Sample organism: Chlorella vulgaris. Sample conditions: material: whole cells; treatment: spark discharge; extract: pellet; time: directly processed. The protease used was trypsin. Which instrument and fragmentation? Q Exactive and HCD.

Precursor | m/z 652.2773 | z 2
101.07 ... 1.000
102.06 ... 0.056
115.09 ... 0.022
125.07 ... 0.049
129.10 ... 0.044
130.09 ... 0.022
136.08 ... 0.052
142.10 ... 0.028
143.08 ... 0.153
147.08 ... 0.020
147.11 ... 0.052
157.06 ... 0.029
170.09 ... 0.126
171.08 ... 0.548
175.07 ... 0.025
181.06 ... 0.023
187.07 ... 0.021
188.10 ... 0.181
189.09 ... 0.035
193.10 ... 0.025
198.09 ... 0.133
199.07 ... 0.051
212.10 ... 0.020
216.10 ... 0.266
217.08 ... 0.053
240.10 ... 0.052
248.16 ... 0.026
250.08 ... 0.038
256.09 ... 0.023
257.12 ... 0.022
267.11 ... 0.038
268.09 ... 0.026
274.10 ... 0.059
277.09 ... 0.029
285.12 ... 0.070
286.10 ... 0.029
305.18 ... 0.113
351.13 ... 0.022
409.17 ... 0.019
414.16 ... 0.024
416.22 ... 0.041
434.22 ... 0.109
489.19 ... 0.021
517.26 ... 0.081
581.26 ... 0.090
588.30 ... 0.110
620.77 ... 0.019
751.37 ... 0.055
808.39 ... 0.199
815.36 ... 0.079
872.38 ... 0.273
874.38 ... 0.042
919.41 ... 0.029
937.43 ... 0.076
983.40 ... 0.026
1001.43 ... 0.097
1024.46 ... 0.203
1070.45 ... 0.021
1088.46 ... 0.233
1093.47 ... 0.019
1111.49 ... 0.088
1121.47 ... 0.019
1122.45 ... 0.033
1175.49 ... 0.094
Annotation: a(1) 101.07, immonium E 102.06, y(1)-H2O 129.10, y(1)-NH3 130.09, immonium Y 136.08, int. SS-CO 147.08, y(1) 147.11, int. SS-H2O 157.06, int. SS 175.07, int. EG 187.07, a(2) 188.10, int. SE-CO 189.09, b(2)-H2O 198.09, int. SE-H2O 199.07, b(2) 216.10, int. SE 217.08, y(2) 248.16, int. SEG-H2O 256.09, int. SEG 274.10, int. M(ox)E 277.09, b(3)-H2O 285.12, y(3) 305.18, b(4)-H2O 414.16, y(4)-H2O 416.22, y(4) 434.22, b(5) 489.19, y(5)-CH4SO 517.26, y(5) 581.26, y(6)-CH4SO 588.30, y(8)-CH4SO 808.39, y(7) 815.36, y(8) 872.38, y(9)-CH4SO 937.43, y(9) 1001.43, y(10)-CH4SO 1024.46, y(10)-H2O 1070.45, y(10) 1088.46, y(11)-CH4SO 1111.49, y(11) 1175.49
Rank 1: (cam)-ASSEGYAM(ox)EGTK - likely